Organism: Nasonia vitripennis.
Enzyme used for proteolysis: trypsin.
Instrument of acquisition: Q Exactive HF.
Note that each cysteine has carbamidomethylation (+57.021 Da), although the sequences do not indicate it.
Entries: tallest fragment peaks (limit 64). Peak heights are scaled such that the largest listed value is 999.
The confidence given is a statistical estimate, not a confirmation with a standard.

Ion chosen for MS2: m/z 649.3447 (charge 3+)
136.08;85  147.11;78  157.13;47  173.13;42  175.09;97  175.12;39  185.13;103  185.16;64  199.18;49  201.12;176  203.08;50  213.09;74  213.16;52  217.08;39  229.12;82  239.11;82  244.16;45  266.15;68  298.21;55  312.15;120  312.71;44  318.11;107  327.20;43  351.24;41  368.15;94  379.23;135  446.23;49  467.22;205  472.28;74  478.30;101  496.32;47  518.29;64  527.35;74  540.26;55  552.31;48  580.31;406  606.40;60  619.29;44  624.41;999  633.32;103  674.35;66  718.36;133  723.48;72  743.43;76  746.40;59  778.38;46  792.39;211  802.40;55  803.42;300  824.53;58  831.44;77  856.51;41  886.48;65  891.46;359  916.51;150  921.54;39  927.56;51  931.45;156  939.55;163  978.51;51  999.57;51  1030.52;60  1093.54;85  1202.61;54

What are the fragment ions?
ion	m/z
y1	147.11
y5	518.29
y6	633.32
y7	746.40
y8	803.42
y9	916.51
b6	674.35
b7	802.40
b8	931.45
b9	1030.52
b17-H2O^2+	891.46
immonium Y	136.08

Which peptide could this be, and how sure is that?
DGKPLYQEVLGIDGNSIK (confident, 99%)
Likely co-fragmented peptide: THEVIPDVIDTVPPAIVK, 3+, precursor 648.37. Ions: b2 239.11, b3 368.15, b4 467.22, y5 527.35, b5 580.31, y6 624.41, y7 723.48, b7 792.39, y8 824.53, y9 939.55